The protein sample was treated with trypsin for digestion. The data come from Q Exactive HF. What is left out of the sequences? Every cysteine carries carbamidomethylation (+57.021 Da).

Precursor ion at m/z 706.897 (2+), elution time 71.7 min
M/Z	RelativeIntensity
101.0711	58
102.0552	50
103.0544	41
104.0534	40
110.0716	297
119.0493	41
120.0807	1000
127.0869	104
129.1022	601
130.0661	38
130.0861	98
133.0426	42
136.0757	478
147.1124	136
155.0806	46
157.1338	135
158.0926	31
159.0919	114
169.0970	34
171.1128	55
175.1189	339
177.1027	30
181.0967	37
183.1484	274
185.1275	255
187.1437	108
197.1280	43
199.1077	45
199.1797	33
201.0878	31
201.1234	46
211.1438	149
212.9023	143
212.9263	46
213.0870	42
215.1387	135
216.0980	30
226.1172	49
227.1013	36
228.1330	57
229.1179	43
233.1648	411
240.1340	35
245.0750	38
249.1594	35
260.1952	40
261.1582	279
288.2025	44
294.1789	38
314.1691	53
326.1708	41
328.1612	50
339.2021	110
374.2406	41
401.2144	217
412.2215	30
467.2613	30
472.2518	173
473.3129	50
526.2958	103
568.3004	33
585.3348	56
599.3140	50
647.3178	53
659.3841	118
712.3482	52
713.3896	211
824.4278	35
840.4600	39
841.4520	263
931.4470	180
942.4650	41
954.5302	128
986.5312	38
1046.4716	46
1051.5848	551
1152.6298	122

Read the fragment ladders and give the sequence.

The 2+ precursor at m/z 706.897 corresponds to a neutral mass of 1411.779 Da.

For the y series, read from the C-terminus and start from water plus a proton (19.018):
y1 175.1189: +156.1011 = R
y3 401.2144: +226.0955 = possibly E + P
y4 472.2518: +71.0374 = A
y5 585.3348: +113.0830 = L/I
y6 713.3896: +128.0548 = Q
y7 841.4520: +128.0624 = Q
y8 954.5302: +113.0782 = L/I
y9 1051.5848: +97.0546 = P
y10 1152.6298: +101.0450 = T
MH+ minus the last y ion: 260.16 = possibly F + L/I

That gives [260.16]TPLQQLA[226.0955]R; these steps do not settle the rest. Leu and Ile weigh the same, so both are written L.

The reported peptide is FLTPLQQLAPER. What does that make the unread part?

FL accounts for the 260.16 gap (calc. 260.152).
PE accounts for the 226.0955 gap (calc. 226.095).
Peptide mass: 1411.782 Da (calculated).

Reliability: 99%
Matched peaks:
- Imm-Q, 101.0711
- Imm-E, 102.0552
- Imm-F, 120.0807
- int. LA-CO, 157.1338
- y1-NH3+, 158.0926
- int. AP, 169.0970
- int. TP-CO, 171.1128
- y1+, 175.1189
- int. TP-H2O, 181.0967
- int. PL-CO, 183.1484
- int. LA, 185.1275
- int. LT-CO, 187.1437
- int. LT-H2O, 197.1280
- int. TP, 199.1077
- int. PL, 211.1438
- int. LT, 215.1387
- int. PE, 227.1013
- a2+, 233.1648
- b2+, 261.1582
- int. PLQ, 339.2021
- y3+, 401.2144
- y7-H2O++, 412.2215
- int. PLQQ, 467.2613
- y4+, 472.2518
- y9++, 526.2958
- y5-NH3+, 568.3004
- y5+, 585.3348
- y6+, 713.3896
- y7-NH3+, 824.4278
- y7+, 841.4520
- y8+, 954.5302
- y9+, 1051.5848
- y10+, 1152.6298